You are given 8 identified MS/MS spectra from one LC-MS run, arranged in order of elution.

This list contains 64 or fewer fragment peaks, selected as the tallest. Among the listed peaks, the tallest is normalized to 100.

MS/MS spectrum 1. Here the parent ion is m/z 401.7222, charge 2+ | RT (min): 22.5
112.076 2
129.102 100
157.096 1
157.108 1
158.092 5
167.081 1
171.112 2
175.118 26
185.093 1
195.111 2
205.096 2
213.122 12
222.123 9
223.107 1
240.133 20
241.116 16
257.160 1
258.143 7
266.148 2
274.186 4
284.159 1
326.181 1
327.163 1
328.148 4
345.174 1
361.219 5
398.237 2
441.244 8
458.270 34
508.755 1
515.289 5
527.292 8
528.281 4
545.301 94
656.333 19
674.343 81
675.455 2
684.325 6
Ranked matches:
1. KESPSVR (secure, 99%)
Precursor mass error: -5.7 ppm; Cleavages seen: 6 of 6; Stretches of unproven order: none
Assignments: y1 175.118, y2 274.186, y3 361.219, y4 458.270, y5 545.301, y6 674.343, b2 258.143, b3 345.174, y1-H2O 157.108, y1-NH3 158.092, y2-NH3 257.160, y4-NH3 441.244, y5-H2O 527.292, y6-H2O 656.333, b2-H2O 240.133, b2-NH3 241.116, b3-H2O 327.163, b3-NH3 328.148, int. SP-CO 157.096, int. SP-H2O 167.081, int. SP 185.093, int. PSV-H2O 266.148, int. PSV 284.159

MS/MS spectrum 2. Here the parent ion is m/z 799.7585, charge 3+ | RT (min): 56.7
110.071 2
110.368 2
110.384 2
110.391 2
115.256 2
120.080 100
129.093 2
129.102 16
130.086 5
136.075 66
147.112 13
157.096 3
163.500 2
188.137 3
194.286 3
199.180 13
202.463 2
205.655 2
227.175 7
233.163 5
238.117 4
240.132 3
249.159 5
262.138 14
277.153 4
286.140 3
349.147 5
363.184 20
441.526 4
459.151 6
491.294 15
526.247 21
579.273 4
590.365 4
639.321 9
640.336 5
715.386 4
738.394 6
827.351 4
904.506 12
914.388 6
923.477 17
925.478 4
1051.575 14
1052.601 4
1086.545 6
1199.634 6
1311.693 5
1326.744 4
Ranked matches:
1. ILVKETGYFFIYGQVLYTDK (secure, 99%)
Precursor mass error: -5.5 ppm; Cleavages seen: 11 of 19; Stretches of unproven order: V3-Y8, G13-Q14, V15-L16
Assignments: y1 147.112, y2 262.138, y3 363.184, y4 526.247, y6 738.394, y8 923.477, y9 1086.545, y10 1199.634, b2 227.175, b8 904.506, b9 1051.575, y1-H2O 129.102, y1-NH3 130.086, a2 199.180, int. IY-CO 249.159, int. IY 277.153, int. YGQ 349.147, Imm-F 120.080, Imm-Y 136.075

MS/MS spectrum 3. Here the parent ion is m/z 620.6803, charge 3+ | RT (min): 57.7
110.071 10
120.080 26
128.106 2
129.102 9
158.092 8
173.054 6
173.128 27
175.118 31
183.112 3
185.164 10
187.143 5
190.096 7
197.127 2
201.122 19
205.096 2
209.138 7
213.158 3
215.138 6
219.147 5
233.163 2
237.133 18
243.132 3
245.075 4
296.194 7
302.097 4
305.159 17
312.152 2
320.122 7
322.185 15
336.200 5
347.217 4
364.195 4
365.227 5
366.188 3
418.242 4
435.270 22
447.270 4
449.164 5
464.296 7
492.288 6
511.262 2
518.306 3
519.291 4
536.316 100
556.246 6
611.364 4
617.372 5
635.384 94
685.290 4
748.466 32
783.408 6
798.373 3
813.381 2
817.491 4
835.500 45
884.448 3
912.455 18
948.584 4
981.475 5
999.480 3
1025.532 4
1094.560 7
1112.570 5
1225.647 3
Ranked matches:
1. KVHVFGDELSLVTLFR (secure, 99%)
Precursor mass error: -6.1 ppm; Cleavages seen: 12 of 15; Stretches of unproven order: K1-H3, G6-D7
Assignments: y1 175.118, y2 322.185, y3 435.270, y4 536.316, y5 635.384, y6 748.466, y7 835.500, y8 948.584, b3 365.227, b4 464.296, b5 611.364, b7 783.408, b8 912.455, b9 1025.532, b10 1112.570, b11 1225.647, y1-NH3 158.092, y2-NH3 305.159, y3-NH3 418.242, y4-H2O 518.306, y4-NH3 519.291, y5-H2O 617.372, y7-H2O 817.491, b3-H2O 347.217, b4-NH3 447.270, b10-H2O 1094.560, int. GD 173.054, int. LS-CO 173.128, int. LS-H2O 183.112, int. LV-CO 185.164, int. TL-CO 187.143, int. TL-H2O 197.127, int. LS 201.122, int. FG 205.096, int. VH-CO 209.138, int. LV 213.158, int. TL 215.138, int. VH 237.133, int. EL 243.132, int. DE 245.075, int. GDE 302.097, int. FGD 320.122, int. VHV 336.200, int. FGDE 449.164, Imm-H 110.071, Imm-F 120.080

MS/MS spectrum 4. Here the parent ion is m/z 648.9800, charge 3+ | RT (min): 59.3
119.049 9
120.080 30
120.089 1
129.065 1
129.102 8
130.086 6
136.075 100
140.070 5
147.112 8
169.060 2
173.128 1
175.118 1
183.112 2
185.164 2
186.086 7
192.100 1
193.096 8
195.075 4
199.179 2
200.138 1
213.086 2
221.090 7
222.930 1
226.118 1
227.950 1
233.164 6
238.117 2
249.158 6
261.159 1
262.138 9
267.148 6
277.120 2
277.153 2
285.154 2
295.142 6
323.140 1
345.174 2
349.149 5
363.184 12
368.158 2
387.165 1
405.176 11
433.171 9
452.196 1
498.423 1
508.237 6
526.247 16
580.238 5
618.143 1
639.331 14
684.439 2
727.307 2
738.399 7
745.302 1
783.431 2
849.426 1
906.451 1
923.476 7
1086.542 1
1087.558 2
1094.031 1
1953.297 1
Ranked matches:
1. ETGYFFIYGQVLYTDK picked at isotope +1 (probable, 90%)
Cleavages seen: 8 of 15; Stretches of unproven order: E1-I7, G9-Q10
Assignments: y1 147.112, y2 262.138, y3 363.184, y4 526.247, y5 639.331, y6 738.399, y8 923.476, y9 1086.542, y1-H2O 129.102, y1-NH3 130.086, y3-H2O 345.174, y4-H2O 508.237, y7-NH3 849.426, y8-NH3 906.451, b2-H2O 213.086, b4-H2O 433.171, b5-H2O 580.238, b6-H2O 727.307, int. GQ 186.086, int. GY-CO 193.096, int. GY 221.090, int. FI-CO 233.164, int. IY-CO 249.158, int. FI 261.159, int. FF-CO 267.148, int. IY 277.153, int. GQV 285.154, int. FF 295.142, int. YGQ 349.149, int. GYF 368.158, Imm-F 120.080, Imm-Y 136.075

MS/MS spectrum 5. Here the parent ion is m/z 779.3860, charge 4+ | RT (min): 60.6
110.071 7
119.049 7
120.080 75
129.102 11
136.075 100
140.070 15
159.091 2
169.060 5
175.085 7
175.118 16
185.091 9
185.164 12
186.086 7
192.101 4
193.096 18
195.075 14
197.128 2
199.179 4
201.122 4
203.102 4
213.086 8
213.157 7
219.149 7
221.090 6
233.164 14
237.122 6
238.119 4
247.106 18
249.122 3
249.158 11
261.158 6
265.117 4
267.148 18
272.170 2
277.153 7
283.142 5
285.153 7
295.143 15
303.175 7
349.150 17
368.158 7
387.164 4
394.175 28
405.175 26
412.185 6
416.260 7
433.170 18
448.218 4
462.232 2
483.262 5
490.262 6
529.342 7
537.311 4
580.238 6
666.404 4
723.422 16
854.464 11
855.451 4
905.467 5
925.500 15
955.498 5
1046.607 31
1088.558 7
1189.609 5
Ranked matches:
1. ETGYFFIYGQVLYTDKTYAMGHLIQR (probable, 90%)
Precursor mass error: -5.5 ppm; Cleavages seen: 11 of 25; Stretches of unproven order: E1-V11, L12-K16
Assignments: y1 175.118, y2 303.175, y3 416.260, y4 529.342, y5 666.404, y6 723.422, y7 854.464, y8 925.500, y9 1088.558, y10 1189.609, y15 2+ 905.467, b2-H2O 213.086, b4-H2O 433.170, b5-H2O 580.238, a2 203.102, int. VL-CO 185.164, int. GQ 186.086, int. GY-CO 193.096, int. VL 213.157, int. GY 221.090, int. FI-CO 233.164, int. YT-CO 237.122, int. YT-H2O 247.106, int. IY-CO 249.158, int. FI 261.158, int. YT 265.117, int. FF-CO 267.148, int. IY 277.153, int. GQV 285.153, int. FF 295.143, int. YGQ 349.150, int. GYF 368.158, int. YGQV 448.218, int. IYGQ 462.232, Imm-H 110.071, Imm-F 120.080, Imm-Y 136.075

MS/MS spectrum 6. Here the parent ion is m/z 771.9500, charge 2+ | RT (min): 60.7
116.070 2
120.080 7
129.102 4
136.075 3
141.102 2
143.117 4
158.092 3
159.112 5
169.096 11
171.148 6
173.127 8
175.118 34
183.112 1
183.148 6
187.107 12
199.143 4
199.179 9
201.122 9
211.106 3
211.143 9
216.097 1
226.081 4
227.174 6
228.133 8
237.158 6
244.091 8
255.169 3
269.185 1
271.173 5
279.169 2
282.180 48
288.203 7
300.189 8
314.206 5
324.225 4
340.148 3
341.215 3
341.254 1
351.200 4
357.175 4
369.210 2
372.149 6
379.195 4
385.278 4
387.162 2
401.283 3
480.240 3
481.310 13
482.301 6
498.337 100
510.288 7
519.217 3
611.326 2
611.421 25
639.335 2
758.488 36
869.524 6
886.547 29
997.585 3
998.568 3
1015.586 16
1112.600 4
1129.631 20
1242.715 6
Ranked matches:
1. VSLLNEQFLPLIR picked at isotope +1 (probable, 90%)
Cleavages seen: 11 of 12; Stretches of unproven order: V1-S2
Assignments: y1 175.118, y2 288.203, y3 401.283, y4 498.337, y5 611.421, y6 758.488, y7 886.547, y8 1015.586, y9 1129.631, y10 1242.715, b2 187.107, b3 300.189, y1-NH3 158.092, y2-NH3 271.173, y4-NH3 481.310, y7-NH3 869.524, y8-H2O 997.585, y8-NH3 998.568, y9-NH3 1112.600, b2-H2O 169.096, b3-H2O 282.180, b5-NH3 510.288, b6-NH3 639.335, a2 159.112, int. SL-CO 173.127, int. SL-H2O 183.112, int. LP-CO 183.148, int. LL-CO 199.179, int. SL 201.122, int. LP 211.143, int. NE-CO 216.097, int. NE-H2O 226.081, int. LL 227.174, int. LN 228.133, int. NE 244.091, int. SLL 314.206, int. LPL 324.225, int. LLN 341.215, int. LNE 357.175, int. NEQ 372.149, int. NEQF 519.217, Imm-F 120.080

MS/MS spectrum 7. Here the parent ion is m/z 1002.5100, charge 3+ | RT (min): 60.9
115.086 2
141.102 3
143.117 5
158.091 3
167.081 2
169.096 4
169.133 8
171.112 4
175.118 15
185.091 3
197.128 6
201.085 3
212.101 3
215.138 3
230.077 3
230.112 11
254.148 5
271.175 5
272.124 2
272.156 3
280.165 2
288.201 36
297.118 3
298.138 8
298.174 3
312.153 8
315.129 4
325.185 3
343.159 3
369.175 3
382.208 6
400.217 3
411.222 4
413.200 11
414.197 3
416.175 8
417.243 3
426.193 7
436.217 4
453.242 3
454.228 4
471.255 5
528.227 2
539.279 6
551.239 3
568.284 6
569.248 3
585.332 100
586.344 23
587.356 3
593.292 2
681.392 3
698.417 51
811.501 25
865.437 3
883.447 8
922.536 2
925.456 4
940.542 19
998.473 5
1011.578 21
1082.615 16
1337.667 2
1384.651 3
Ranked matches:
1. GLTQADPSLDPTSTPVDN[+0.9840]LAAEILPAELR (probable, 95%)
Precursor mass error: -5.3 ppm; Cleavages seen: 16 of 28; Stretches of unproven order: G1-L2, D6-L9, P11-T14, P15-L19, P25-A26
Assignments: y1 175.118, y2 288.201, y3 417.243, y5 585.332, y6 698.417, y7 811.501, y8 940.542, y9 1011.578, y10 1082.615, b2 171.112, b3 272.156, b4 400.217, b5 471.255, b9 883.447, b10 998.473, b14 1384.651, y1-NH3 158.091, y2-NH3 271.175, y6-NH3 681.392, y8-H2O 922.536, b3-H2O 254.148, b4-H2O 382.208, b5-H2O 453.242, b5-NH3 454.228, b6-NH3 569.248, b9-H2O 865.437, a2 143.117, int. PA-CO 141.102, int. PS-H2O 167.081, int. PA 169.096, int. PV-CO 169.133, int. PS 185.091, int. PV 197.128, int. AE 201.085, int. TQ-H2O 212.101, int. LT 215.138, int. TQ 230.112, int. AAE 272.124, int. PSL-H2O 280.165, int. PAE 298.138, int. PSL 298.174, int. PVD 312.153, int. QAD 315.129, int. LPAE 411.222, int. DPSL 413.200, int. TQAD 416.175

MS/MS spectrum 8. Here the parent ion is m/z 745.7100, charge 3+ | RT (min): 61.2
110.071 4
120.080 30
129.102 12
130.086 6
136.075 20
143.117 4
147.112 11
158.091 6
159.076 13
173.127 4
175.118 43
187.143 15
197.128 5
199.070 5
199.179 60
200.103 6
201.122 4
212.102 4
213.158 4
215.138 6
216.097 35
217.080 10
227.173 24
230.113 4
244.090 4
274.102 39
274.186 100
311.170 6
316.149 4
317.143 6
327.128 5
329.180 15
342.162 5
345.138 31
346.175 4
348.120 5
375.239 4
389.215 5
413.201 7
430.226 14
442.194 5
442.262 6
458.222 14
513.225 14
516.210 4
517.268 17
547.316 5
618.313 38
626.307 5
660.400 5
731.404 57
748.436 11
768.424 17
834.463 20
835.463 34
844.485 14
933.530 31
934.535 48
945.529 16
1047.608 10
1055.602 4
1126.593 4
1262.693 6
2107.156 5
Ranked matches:
1. TGDAISVMSEVAQTLLTQDVR picked at isotope +1 (probable, 85%)
2. TGDAISVMSEVAQ[+0.9840]TLLTQDVR (outside chance, 5%)
Cleavages seen: 12 of 20; Stretches of unproven order: T1-G2, S6-Q13
Assignments (first sequence): y1 175.118, y2 274.186, y3 389.215, y4 517.268, y5 618.313, y6 731.404, y7 844.485, y8 945.529, b2 159.076, b3 274.102, b4 345.138, b5 458.222, y1-NH3 158.091, b4-H2O 327.128, b7-H2O 626.307, a4 317.143, a5 430.226, int. IS-CO 173.127, int. TL-CO 187.143, int. TL-H2O 197.128, int. SE-H2O 199.070, int. LL-CO 199.179, int. AQ 200.103, int. IS 201.122, int. QT-H2O 212.102, int. TL 215.138, int. QD-CO 216.097, int. SE 217.080, int. LL 227.173, int. QT 230.113, int. QD 244.090, int. SEV 316.149, int. MSE 348.120

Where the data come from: In terms of species, the sample is from Homo sapiens. The digest was prepared with trypsin. MS2 fragmentation method: HCD.